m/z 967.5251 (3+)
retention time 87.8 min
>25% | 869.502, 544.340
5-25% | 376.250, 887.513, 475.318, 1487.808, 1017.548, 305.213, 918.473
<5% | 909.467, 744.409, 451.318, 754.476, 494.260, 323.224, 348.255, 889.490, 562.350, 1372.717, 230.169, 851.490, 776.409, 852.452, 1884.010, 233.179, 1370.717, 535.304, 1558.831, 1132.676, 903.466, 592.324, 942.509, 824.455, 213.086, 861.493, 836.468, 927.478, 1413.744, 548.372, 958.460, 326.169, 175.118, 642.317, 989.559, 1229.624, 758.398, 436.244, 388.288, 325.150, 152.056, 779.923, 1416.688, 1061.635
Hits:
* (tmtpro)-TEGPSLQPDLAPEEAAGTQRPK(tmtpro) - 0.99
PTMs: a TMTpro tag on the N-terminus and a TMTpro tag on K22 | Elemental formula: C113[13C]14H208N30[15N]4O42 | Monoisotopic mass: 2899.5536 Da | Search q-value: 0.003 | Observed mass: 2899.553 Da | Specificity: one end was not made by the enzyme
Peak labels:
m/z 451.318: y1
m/z 548.372: y2
m/z 1061.635: y7
m/z 1132.676: y8
m/z 1487.808: y11
m/z 744.409: y11^2+
m/z 1558.831: y12
m/z 779.923: y12^2+
m/z 836.468: y13^2+
m/z 1884.010: y15
m/z 942.509: y15^2+
m/z 535.304: b2
m/z 592.324: b3
m/z 776.409: b5
m/z 889.490: b6
m/z 1017.548: b7
m/z 1229.624: b9
m/z 1413.744: b11
m/z 758.398: b5-18
m/z 861.493: a6
m/z 989.559: a7
m/z 305.213: cleaved tag

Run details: Sample details: fraction: 1. Protein cleavage by trypsin. The spectra were recorded with HCD fragmentation.